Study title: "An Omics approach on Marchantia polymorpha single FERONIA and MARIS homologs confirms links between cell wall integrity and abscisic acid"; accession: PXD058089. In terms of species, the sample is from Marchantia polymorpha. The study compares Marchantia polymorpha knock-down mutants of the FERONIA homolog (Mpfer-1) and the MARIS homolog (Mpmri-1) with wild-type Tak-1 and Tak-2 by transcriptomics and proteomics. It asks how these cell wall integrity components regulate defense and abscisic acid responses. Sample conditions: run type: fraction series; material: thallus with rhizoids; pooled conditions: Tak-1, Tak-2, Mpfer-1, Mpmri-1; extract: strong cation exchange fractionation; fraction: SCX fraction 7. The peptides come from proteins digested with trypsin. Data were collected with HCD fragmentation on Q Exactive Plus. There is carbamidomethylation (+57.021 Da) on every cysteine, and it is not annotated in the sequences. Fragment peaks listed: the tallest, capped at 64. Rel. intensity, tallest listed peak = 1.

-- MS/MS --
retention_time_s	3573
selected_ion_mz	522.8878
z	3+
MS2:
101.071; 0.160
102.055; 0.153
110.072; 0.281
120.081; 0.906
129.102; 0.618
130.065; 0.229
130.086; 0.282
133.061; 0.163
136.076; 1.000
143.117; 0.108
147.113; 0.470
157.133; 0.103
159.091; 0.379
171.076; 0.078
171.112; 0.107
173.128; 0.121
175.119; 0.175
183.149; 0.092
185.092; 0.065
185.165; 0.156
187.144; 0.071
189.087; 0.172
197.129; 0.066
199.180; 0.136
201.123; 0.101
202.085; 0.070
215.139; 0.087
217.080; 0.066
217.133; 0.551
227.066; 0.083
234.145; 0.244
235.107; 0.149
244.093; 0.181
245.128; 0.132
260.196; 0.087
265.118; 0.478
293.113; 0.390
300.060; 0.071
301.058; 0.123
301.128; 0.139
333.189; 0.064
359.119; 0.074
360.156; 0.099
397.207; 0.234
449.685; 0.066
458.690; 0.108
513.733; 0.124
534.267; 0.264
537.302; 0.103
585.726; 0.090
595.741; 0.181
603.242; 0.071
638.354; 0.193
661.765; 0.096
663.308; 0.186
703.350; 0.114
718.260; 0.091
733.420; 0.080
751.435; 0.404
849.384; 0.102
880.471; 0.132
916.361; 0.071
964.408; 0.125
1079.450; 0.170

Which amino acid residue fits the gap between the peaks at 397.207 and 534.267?
The spacing comes out at 137.060. That corresponds to histidine (H), residue mass 137.059.

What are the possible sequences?
PFDQDDWEHYSK, probability 99%

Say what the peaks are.
101.071 (imm Q), 102.055 (imm E), 110.072 (imm H), 120.081 (imm F), 129.102 (y1-H2O), 130.086 (y1-NH3), 136.076 (imm Y), 147.113 (y1), 159.091 (imm W), 217.133 (a2), 234.145 (y2), 244.093 (internal DQ), 245.128 (b2), 301.128 (internal HY), 359.119 (internal DQD), 360.156 (b3), 397.207 (y3), 534.267 (y4), 585.726 (b9^2), 595.741 (y9-NH3^2), 603.242 (b5), 661.765 (y10^2), 663.308 (y5), 718.260 (b6), 849.384 (y6), 964.408 (y7), 1079.450 (y8)